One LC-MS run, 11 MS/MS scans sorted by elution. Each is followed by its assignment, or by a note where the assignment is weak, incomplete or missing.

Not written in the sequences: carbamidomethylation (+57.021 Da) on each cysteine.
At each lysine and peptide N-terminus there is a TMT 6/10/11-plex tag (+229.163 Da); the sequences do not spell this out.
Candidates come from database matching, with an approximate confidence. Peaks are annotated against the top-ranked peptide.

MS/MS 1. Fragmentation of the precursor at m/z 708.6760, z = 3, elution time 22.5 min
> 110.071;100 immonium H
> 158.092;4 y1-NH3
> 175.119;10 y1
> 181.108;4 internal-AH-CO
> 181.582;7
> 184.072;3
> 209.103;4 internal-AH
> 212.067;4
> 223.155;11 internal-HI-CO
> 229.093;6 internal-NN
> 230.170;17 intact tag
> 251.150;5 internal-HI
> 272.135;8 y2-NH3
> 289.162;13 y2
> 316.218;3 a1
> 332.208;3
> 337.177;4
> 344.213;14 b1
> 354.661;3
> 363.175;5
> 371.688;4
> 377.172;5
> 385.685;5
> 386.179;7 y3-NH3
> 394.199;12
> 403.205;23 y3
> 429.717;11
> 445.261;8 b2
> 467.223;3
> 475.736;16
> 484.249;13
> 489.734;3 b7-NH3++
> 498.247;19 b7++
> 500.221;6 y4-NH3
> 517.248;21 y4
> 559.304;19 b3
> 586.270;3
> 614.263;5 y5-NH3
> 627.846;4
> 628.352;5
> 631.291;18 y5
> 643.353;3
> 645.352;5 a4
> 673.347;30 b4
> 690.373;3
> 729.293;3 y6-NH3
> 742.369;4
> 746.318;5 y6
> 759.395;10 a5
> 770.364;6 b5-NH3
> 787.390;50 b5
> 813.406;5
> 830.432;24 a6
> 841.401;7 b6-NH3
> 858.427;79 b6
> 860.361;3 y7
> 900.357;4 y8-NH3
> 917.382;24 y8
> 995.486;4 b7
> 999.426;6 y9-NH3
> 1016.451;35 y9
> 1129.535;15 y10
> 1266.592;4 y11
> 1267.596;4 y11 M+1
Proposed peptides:
  NTNNNAHIVGNN[+0.9840]NNNNR | confident
Elemental formula: C80[13C]4H135N32[15N]O32 | Explained intensity: 84% | Bond coverage: 16 of 16 | Taxon: Plasmodium falciparum | Order taken from the database: none

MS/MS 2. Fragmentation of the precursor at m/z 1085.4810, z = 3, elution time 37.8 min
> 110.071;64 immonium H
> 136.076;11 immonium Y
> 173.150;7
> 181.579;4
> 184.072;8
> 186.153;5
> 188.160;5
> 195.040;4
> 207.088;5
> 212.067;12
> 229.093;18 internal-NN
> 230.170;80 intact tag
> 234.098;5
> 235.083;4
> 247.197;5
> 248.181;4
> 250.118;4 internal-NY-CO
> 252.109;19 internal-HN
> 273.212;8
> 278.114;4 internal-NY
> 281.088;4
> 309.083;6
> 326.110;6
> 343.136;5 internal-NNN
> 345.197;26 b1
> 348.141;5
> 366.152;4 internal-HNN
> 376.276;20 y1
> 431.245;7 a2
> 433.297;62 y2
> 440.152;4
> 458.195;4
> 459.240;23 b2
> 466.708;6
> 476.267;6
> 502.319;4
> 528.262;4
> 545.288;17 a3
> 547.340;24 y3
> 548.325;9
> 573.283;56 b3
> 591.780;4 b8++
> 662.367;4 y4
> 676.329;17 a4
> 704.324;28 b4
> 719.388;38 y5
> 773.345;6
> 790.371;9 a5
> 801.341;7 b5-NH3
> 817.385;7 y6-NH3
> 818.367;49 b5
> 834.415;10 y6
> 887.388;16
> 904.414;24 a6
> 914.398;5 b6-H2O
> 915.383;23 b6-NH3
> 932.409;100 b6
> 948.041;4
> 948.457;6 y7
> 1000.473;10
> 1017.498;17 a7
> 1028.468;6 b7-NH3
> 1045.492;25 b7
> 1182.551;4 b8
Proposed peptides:
  DNNMNNIHNNNNNNYNYNN[+0.9840]GDNGK | confident
Elemental formula: C125[13C]8H198N42[15N]2O50S | Explained intensity: 83% | Bond coverage: 15 of 23 | Taxon: Plasmodium falciparum | Order taken from the database: N9-Y17

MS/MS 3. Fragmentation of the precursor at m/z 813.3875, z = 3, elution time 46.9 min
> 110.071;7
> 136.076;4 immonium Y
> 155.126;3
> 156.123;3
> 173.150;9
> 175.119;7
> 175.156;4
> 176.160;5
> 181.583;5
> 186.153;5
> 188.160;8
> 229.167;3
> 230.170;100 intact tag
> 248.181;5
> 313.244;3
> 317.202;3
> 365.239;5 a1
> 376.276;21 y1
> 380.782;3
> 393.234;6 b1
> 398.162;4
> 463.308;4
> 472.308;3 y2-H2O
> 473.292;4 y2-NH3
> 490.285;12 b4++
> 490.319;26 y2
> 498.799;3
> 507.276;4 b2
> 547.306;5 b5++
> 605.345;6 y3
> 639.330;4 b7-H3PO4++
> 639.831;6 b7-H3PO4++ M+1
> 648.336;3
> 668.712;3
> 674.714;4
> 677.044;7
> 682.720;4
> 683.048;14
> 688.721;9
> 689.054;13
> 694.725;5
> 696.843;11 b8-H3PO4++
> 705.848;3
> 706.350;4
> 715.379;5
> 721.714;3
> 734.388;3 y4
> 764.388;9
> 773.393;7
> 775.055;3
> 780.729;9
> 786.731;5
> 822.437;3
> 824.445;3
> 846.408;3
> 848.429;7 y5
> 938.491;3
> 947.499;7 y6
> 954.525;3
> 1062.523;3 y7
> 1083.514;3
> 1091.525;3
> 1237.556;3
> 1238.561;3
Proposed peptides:
  YNKN[+0.9840]NS[+79.9663]DDVNEDNK at M+1 | likely
  YNKNN[+0.9840]S[+79.9663]DDVNEDNK at M+1 | unlikely
Taxon: Plasmodium falciparum

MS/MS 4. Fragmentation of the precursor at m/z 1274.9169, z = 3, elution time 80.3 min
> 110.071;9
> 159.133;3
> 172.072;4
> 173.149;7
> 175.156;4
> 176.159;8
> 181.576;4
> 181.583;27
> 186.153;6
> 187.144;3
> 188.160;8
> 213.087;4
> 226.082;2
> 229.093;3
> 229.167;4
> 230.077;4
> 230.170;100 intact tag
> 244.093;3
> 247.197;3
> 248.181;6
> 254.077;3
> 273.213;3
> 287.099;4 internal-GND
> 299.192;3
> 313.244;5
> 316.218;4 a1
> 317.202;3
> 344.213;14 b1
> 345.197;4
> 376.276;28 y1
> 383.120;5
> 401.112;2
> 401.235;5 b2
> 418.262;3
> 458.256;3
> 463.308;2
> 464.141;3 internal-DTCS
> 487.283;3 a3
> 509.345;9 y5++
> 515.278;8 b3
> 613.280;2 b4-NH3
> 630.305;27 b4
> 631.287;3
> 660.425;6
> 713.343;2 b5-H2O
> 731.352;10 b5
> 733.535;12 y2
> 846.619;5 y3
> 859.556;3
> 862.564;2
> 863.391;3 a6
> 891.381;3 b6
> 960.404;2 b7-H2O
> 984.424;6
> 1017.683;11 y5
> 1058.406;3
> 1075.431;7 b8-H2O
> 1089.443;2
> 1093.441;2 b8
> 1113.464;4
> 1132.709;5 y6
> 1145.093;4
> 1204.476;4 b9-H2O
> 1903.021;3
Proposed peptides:
  NGNDTCSDEMNGDET[+79.9663]INGNETIN[+0.9840]GNIKK | probable
Elemental formula: C142[13C]12H252N40[15N]3O63PS2 | Explained intensity: 60% | Bond coverage: 12 of 27 | Taxon: Plasmodium falciparum | Order taken from the database: S7-D8, E9-I22, G24-N25

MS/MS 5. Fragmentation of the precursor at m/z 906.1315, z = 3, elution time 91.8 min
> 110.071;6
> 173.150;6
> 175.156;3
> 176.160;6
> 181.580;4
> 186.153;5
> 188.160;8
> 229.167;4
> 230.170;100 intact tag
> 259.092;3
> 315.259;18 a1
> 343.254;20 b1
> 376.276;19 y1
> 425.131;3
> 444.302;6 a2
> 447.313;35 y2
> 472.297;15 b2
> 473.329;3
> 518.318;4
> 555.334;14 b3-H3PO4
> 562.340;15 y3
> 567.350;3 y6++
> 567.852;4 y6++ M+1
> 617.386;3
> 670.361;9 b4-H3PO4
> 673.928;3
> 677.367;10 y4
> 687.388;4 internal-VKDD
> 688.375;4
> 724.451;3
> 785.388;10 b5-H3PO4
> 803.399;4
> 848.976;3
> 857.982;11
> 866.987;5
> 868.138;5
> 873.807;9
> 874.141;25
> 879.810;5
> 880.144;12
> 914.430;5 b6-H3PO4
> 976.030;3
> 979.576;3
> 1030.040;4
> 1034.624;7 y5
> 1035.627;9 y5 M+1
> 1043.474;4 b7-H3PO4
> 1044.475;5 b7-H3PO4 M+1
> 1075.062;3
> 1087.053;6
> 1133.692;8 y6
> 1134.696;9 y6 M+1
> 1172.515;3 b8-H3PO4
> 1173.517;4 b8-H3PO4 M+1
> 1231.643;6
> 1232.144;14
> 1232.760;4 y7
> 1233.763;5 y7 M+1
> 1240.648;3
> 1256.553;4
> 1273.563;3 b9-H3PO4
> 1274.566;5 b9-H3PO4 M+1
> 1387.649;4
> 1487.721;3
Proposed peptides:
  IET[+79.9663]DDEEETLVVKDDAK | probable
Elemental formula: C105[13C]12H194N22[15N]3O45P | Explained intensity: 64% | Bond coverage: 9 of 16 | Taxon: Plasmodium falciparum | Order taken from the database: T3-L10

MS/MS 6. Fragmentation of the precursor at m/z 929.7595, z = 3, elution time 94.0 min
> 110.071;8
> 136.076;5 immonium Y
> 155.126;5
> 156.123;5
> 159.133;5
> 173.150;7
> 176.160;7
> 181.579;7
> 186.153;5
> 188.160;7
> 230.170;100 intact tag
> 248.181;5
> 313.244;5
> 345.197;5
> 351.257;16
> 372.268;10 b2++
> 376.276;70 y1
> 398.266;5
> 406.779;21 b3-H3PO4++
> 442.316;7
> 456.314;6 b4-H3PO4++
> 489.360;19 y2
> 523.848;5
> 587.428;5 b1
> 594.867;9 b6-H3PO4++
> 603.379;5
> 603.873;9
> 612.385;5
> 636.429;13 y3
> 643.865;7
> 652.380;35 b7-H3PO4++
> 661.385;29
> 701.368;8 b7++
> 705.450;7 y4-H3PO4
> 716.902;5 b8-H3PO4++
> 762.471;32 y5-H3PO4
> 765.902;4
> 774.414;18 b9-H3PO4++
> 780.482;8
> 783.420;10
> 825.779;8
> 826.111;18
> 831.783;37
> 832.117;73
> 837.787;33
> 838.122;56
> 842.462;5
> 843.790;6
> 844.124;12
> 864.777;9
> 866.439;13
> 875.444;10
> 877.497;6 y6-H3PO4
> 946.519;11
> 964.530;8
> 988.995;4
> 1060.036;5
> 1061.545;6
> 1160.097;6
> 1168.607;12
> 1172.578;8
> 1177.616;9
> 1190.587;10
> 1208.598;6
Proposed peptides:
  KRS[+79.9663]VYNDEDS[+79.9663]DGS[+79.9663]FIK | confident
Elemental formula: C103[13C]12H185N25[15N]3O45P3 | Explained intensity: 40% | Bond coverage: 6 of 15 | Taxon: Plasmodium falciparum | Order taken from the database: S3-D7, E8-S13

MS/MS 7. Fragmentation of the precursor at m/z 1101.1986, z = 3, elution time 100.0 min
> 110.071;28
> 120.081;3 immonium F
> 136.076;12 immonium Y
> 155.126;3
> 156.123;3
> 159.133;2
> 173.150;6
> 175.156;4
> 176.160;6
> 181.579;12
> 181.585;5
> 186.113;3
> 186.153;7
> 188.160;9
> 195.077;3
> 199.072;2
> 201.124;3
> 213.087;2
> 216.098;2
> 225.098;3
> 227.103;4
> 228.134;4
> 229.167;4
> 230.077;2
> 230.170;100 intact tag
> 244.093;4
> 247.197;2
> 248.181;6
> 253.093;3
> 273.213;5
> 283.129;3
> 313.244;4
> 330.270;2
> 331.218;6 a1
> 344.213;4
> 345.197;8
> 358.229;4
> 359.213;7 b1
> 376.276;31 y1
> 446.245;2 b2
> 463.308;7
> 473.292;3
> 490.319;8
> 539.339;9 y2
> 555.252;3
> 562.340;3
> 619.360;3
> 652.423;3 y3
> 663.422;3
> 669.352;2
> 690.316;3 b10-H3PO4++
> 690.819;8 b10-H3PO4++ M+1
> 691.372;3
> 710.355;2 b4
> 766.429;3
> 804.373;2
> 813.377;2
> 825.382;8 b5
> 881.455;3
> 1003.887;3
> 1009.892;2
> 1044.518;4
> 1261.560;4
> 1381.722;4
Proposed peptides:
  ESTYDERGET[+79.9663]PELVQTNENFIYK at M+1 | likely
  ESTYDERGETPELVQT[+79.9663]NENFIYK at M+1 | unlikely
Taxon: Plasmodium falciparum

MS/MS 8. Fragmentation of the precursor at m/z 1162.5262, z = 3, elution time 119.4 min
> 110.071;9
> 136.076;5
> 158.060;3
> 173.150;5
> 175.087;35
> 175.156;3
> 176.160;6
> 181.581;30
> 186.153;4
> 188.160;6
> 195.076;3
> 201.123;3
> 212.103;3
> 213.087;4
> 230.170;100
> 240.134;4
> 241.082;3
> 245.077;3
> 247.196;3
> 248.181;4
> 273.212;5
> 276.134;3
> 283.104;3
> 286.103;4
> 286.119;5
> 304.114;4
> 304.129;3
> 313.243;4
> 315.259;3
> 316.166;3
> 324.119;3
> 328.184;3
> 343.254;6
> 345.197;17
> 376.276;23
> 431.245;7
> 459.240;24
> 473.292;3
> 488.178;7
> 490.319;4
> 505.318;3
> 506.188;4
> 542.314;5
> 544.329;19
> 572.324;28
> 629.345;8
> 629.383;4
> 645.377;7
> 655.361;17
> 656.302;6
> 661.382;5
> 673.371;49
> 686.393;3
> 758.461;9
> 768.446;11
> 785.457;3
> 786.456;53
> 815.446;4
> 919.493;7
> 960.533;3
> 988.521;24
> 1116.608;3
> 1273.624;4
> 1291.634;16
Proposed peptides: not identified

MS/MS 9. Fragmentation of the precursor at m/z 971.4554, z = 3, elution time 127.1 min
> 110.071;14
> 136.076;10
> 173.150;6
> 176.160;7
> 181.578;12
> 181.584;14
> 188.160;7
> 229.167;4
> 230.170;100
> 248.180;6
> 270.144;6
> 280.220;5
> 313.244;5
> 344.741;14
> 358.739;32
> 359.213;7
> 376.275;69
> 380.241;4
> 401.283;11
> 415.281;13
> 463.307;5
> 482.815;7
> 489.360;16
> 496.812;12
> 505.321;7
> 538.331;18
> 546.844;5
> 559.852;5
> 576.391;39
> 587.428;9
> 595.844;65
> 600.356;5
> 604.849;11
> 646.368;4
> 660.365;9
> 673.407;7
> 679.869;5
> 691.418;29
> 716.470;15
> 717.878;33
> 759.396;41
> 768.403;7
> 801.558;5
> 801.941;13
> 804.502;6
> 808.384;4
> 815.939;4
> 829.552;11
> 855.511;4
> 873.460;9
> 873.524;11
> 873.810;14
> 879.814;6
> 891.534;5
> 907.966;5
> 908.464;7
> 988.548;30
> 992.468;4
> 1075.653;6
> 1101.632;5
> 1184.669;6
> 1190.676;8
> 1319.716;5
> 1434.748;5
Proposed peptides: unknown

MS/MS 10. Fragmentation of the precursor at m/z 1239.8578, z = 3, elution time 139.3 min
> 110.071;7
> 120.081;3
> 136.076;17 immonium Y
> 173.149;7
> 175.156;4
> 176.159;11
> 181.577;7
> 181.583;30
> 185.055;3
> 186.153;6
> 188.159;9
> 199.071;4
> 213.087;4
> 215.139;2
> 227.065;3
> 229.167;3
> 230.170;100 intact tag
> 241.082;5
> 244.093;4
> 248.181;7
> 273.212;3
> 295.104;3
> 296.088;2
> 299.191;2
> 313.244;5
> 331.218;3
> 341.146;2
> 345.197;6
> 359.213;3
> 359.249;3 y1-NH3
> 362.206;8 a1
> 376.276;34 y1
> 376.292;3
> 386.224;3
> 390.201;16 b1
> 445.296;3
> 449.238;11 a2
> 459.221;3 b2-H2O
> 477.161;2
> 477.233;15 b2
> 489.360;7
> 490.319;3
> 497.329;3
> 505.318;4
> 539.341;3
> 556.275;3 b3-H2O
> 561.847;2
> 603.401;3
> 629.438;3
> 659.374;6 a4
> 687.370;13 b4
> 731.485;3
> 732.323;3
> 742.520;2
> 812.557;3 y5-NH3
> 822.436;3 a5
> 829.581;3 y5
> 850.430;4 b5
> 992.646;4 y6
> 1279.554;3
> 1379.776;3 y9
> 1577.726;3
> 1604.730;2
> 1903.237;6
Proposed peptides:
  CSPLYS[+79.9663]EDDT[+79.9663]EIES[+79.9663]NEEEEYALIRK | likely

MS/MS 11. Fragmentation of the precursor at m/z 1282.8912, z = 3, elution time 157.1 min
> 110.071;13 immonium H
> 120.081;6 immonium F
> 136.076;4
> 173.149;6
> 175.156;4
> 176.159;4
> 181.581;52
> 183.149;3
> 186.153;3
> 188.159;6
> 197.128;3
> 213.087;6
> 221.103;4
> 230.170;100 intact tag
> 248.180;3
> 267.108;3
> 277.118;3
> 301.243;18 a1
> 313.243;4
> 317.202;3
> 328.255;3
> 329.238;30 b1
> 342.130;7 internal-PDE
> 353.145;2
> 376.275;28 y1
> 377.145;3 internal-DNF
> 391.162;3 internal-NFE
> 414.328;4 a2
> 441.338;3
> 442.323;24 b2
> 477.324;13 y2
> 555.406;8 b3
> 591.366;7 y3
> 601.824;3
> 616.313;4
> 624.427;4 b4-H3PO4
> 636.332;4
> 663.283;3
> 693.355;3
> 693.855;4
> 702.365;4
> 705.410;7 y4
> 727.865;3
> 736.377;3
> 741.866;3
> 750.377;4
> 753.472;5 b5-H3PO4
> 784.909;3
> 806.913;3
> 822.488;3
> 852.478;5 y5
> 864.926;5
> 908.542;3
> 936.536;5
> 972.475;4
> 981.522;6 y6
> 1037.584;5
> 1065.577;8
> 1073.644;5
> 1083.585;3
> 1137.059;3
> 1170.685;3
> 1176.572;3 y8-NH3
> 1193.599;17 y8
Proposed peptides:
  VILS[+79.9663]ES[+79.9663]NEHS[+79.9663]NNLDNFEEIPDEFNNTK | possible

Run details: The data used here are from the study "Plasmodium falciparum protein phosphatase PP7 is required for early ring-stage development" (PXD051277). The biological material was derived from Plasmodium falciparum 3D7. Experimental condition: strain: 3D7 DiCre PP7-HA:loxP; material: schizonts (saponin-lysed parasite pellet); medium: RPMI 1640 with Albumax II in human erythrocytes; extract: SMOAC phosphopeptide enrichment, basic reversed-phase fractionation; tmt channels: vehicle (DMSO) vs rapamycin-induced PP7 disruption, 5 each; fraction: fraction 4. Digestion of the proteins employed trypsin. Data were collected with HCD fragmentation on Orbitrap Eclipse.